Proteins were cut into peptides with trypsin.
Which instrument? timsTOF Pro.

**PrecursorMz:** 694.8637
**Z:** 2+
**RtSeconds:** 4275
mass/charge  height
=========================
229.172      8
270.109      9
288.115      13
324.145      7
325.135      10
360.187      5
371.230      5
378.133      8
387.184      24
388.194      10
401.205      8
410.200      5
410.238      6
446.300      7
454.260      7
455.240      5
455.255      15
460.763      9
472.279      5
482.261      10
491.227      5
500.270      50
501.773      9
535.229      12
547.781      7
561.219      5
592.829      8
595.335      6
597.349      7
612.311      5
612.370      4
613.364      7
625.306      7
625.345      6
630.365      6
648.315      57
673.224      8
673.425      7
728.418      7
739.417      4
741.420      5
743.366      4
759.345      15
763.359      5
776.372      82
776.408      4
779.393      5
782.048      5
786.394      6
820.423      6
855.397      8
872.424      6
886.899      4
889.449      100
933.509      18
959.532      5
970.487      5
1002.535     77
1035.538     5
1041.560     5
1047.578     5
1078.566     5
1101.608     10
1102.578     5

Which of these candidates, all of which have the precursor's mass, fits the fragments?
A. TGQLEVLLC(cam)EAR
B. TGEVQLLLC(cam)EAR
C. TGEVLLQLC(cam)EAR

The answer is C, TGEVLLQLC(cam)EAR.

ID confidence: 0.99
Annotated peaks: 270.109 [b3-H2O] | 288.115 [b3] | 387.184 [b4] | 472.279 [a5] | 482.261 [b5-H2O] | 500.270 [b5] | 501.773 [y8^2] | 535.229 [y4] | 595.335 [b6-H2O] | 613.364 [b6] | 648.315 [y5] | 741.420 [b7] | 759.345 [y6-NH3] | 776.372 [y6] | 872.424 [y7-NH3] | 889.449 [y7] | 1002.535 [y8] | 1101.608 [y9]